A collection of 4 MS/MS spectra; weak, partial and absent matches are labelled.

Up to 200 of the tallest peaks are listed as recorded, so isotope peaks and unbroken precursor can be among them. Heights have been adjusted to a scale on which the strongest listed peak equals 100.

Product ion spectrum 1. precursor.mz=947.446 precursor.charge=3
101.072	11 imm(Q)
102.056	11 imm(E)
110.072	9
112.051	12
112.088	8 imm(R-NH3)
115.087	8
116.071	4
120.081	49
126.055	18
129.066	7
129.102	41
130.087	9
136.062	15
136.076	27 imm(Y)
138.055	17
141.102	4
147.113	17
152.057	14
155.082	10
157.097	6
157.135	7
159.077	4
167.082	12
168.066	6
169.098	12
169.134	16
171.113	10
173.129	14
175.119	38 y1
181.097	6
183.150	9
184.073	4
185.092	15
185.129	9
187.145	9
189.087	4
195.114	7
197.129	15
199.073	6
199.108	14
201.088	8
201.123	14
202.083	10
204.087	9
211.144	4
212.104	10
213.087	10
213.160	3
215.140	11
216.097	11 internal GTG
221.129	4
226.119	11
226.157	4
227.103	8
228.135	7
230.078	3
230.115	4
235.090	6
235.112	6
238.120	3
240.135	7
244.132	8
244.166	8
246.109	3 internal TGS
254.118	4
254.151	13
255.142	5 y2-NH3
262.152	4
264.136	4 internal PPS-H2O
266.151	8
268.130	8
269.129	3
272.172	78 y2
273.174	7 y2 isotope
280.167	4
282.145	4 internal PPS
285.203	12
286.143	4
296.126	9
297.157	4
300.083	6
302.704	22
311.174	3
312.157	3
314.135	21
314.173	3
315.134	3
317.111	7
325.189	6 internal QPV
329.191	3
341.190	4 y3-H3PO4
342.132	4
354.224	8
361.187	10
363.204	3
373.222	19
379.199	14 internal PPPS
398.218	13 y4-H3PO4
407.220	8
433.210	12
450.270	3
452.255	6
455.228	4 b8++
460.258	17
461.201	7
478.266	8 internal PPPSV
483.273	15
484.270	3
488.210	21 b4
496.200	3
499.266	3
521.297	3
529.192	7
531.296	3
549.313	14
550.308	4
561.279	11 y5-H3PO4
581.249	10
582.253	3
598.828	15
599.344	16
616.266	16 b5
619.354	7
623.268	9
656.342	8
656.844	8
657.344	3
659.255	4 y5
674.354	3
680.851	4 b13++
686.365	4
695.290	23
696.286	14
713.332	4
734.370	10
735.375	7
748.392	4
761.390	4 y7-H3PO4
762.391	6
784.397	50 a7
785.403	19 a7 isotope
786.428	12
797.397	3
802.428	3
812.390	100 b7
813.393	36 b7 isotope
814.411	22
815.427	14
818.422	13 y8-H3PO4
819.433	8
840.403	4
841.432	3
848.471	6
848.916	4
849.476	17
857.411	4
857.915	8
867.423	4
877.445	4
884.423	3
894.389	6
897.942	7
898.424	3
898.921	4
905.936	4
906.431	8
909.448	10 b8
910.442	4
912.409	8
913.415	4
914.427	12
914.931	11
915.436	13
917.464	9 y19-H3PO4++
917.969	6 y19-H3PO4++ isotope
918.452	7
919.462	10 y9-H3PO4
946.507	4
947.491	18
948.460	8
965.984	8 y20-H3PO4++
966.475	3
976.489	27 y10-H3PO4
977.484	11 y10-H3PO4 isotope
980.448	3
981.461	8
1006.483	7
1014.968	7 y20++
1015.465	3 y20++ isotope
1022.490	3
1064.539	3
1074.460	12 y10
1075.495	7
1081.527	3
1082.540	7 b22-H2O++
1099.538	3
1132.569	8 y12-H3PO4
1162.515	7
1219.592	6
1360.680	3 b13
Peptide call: SREDQPVPPPSVAYSGVGTGSLYGS(+79.97)PR [highly likely]
Precursor neutral mass: 2839.316 Da

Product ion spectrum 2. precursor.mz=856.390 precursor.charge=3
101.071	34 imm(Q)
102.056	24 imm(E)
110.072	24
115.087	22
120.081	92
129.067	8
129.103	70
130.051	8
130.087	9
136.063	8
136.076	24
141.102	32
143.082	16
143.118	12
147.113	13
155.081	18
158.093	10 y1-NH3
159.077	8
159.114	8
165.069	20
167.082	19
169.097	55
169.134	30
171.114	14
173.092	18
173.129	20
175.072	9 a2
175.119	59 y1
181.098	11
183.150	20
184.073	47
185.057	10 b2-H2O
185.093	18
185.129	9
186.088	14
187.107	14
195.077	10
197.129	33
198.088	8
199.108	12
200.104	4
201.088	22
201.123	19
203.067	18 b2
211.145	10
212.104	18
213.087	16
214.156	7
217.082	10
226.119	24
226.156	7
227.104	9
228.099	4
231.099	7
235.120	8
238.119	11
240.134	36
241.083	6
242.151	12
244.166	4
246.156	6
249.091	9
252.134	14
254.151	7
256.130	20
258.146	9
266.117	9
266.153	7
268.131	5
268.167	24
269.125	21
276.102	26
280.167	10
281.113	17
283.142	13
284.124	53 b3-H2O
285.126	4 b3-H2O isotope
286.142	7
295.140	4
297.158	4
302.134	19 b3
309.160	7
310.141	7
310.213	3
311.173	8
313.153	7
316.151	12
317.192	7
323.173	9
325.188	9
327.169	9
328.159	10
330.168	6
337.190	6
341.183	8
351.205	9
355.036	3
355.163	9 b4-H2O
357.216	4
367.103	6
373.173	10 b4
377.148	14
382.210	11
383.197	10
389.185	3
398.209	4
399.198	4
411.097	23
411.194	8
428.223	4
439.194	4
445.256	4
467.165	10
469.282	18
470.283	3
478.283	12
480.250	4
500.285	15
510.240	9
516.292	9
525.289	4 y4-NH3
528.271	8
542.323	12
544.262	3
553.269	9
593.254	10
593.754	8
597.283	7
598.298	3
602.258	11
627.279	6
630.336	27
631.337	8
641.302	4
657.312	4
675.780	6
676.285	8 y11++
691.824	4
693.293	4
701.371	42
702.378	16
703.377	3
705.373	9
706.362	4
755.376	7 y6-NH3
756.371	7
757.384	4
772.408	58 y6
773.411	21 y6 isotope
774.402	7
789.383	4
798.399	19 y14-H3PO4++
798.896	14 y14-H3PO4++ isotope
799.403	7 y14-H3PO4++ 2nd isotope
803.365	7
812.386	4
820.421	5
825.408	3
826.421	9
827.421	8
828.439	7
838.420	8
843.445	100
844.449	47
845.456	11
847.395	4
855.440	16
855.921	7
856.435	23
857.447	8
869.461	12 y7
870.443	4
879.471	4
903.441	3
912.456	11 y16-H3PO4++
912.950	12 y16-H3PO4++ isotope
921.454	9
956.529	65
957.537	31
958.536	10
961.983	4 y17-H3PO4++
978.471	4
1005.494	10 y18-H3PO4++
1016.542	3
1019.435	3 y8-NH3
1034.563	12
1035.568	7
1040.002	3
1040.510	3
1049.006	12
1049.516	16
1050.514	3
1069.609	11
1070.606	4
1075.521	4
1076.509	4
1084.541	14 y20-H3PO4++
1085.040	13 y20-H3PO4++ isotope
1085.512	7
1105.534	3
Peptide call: DSVASSVLDTLQEEGS(+79.97)PTEPNRR [more likely than not]
Precursor neutral mass: 2566.148 Da

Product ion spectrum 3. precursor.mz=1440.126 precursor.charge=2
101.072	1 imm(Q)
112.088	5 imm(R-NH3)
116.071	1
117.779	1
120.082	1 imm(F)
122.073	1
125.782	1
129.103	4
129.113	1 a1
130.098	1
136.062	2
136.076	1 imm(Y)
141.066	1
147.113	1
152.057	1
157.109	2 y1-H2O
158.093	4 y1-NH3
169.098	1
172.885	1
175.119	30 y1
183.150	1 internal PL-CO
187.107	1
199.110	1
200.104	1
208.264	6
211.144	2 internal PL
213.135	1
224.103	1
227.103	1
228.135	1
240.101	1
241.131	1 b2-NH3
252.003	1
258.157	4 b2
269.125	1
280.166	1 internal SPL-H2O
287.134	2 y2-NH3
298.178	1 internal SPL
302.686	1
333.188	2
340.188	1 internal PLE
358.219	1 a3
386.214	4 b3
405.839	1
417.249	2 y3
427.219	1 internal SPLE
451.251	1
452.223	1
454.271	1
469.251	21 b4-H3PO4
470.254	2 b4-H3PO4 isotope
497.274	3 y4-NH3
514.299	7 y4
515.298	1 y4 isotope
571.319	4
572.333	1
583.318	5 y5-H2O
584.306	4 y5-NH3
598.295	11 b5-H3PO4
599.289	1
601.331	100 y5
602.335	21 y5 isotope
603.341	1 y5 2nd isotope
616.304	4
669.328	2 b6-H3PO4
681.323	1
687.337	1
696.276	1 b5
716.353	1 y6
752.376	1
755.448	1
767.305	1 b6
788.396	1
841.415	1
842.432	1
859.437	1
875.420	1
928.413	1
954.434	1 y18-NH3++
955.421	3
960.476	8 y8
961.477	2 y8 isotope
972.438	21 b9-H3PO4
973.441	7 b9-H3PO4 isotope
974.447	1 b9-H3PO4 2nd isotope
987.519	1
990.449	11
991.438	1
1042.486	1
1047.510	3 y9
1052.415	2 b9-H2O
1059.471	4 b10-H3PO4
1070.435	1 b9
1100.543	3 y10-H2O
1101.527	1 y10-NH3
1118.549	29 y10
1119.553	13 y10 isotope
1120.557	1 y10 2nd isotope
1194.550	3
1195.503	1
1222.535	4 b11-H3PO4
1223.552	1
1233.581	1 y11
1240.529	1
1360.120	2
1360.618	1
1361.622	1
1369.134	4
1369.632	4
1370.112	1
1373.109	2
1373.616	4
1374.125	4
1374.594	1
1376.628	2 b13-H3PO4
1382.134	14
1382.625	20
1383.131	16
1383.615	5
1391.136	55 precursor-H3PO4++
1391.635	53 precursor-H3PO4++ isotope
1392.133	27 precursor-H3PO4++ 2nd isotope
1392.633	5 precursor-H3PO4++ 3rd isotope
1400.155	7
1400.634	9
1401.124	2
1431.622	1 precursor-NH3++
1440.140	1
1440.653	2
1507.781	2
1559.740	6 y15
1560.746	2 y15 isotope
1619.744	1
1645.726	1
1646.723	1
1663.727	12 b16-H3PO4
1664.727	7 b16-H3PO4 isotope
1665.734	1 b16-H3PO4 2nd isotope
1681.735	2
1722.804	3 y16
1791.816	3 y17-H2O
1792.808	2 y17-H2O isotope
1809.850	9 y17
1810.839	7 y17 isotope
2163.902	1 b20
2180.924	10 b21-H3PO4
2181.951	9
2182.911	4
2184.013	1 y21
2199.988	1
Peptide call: RTQT(+79.97)EATSDSYPGTADASPFDSPLER [highly likely]
Precursor neutral mass: 2878.237 Da

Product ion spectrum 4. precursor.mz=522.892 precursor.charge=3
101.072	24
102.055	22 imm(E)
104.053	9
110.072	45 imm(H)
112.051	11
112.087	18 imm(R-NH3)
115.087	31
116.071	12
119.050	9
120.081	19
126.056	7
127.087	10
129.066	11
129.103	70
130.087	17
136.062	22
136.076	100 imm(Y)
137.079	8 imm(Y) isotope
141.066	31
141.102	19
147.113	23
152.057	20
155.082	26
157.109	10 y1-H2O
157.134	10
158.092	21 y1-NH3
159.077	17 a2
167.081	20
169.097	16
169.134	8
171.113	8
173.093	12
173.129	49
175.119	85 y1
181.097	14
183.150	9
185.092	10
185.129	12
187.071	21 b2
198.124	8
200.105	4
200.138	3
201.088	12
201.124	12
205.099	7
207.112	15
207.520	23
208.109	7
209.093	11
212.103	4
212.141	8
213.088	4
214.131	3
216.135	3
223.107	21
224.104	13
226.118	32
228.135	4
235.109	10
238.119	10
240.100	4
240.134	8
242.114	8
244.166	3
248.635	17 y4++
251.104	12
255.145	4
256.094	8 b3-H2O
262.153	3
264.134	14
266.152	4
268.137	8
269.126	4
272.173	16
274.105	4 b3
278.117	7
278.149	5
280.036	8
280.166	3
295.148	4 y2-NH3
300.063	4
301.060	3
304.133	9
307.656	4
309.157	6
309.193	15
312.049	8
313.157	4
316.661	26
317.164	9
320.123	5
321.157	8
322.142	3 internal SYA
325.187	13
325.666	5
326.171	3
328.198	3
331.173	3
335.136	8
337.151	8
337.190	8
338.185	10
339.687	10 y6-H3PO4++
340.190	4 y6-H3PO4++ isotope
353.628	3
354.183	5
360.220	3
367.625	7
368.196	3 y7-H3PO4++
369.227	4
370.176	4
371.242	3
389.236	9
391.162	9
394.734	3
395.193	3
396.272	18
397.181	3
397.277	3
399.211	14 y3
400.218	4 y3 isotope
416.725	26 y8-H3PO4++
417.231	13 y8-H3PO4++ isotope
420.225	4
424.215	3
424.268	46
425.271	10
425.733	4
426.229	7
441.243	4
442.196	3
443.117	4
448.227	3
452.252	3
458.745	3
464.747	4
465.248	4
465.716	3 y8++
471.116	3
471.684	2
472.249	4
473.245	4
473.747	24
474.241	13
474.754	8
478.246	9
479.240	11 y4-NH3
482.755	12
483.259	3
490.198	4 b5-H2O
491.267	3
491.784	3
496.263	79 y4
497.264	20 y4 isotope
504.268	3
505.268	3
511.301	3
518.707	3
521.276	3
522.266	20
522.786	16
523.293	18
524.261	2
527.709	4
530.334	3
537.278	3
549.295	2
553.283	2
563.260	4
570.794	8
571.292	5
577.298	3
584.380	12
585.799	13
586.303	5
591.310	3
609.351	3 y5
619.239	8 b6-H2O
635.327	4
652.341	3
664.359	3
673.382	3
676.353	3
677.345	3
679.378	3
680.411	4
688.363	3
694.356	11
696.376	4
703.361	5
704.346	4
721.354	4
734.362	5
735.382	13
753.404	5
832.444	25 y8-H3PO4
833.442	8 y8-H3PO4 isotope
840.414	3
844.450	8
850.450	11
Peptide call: ADSYAEPGS(+79.97)LPSHR [almost certain]
Precursor neutral mass: 1565.654 Da

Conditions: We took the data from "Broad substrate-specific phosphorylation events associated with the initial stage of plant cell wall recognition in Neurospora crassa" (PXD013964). The sample derives from Neurospora crassa. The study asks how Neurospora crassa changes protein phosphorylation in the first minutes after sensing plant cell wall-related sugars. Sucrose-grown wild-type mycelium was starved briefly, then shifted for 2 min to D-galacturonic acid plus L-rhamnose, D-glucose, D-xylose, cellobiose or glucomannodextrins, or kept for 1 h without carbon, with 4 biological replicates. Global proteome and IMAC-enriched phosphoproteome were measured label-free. enzyme=trypsin. Mass spectrometer used: Q Exactive.